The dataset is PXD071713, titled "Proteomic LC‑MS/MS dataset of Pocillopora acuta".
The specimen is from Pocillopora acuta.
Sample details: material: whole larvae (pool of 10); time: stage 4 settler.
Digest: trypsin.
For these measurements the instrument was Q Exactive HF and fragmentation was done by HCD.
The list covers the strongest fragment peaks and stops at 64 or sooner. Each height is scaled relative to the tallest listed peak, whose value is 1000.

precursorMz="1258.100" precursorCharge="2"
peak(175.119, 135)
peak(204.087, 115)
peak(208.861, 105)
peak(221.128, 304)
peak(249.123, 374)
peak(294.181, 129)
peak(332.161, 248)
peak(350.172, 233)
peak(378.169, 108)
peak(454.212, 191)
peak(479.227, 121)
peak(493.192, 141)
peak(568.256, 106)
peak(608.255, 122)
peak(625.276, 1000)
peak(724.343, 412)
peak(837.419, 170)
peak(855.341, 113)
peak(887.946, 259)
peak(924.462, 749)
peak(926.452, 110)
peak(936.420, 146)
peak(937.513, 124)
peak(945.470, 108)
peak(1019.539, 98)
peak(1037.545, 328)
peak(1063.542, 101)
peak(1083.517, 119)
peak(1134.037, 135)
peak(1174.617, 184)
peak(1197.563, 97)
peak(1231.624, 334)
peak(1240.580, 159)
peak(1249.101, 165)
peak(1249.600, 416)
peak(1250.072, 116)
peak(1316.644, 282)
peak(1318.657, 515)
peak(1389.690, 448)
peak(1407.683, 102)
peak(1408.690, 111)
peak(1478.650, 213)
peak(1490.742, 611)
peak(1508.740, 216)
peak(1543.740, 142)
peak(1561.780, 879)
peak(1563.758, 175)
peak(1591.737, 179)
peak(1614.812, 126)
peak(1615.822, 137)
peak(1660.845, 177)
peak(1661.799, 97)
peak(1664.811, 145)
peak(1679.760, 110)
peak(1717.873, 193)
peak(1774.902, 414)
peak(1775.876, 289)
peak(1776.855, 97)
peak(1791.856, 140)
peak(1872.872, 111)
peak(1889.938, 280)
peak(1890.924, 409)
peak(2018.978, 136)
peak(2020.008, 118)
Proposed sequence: TFTFEDGGVATASGHISLVGNC(+57.02)FK [very strong]
Bond coverage: 21 of 23
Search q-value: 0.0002
Measured neutral mass: 2514.185 Da
Order taken from the database: T1-F2, F23-K24
Labelled peaks: 294.18 = y2; 454.21 = y3; 568.26 = y4; 625.28 = y5; 724.34 = y6; 837.42 = y7; 924.46 = y8; 1037.55 = y9; 1174.62 = y10; 1231.62 = y11; 1318.66 = y12; 1389.69 = y13; 1490.74 = y14; 1561.78 = y15; 1660.85 = y16; 1717.87 = y17; 1774.90 = y18; 887.95 = y18²⁺; 1889.94 = y19; 945.47 = y19²⁺; 2018.98 = y20; 1083.52 = y21²⁺; 1134.04 = y22²⁺; 249.12 = b2; 350.17 = b3; 855.34 = b8; 1478.65 = b15; 1591.74 = b16; 1791.86 = b18; 1890.92 = b19; 608.26 = y5-NH3; 1019.54 = y9-H2O; 1872.87 = y19-NH3; 332.16 = b3-H2O; 479.23 = b4-H2O; 936.42 = b9-H2O; 221.13 = a2; 1249.10 = parent-H2O²⁺; 1249.60 = parent-NH3²⁺; 378.17 = int(TFE); 493.19 = int(TFED)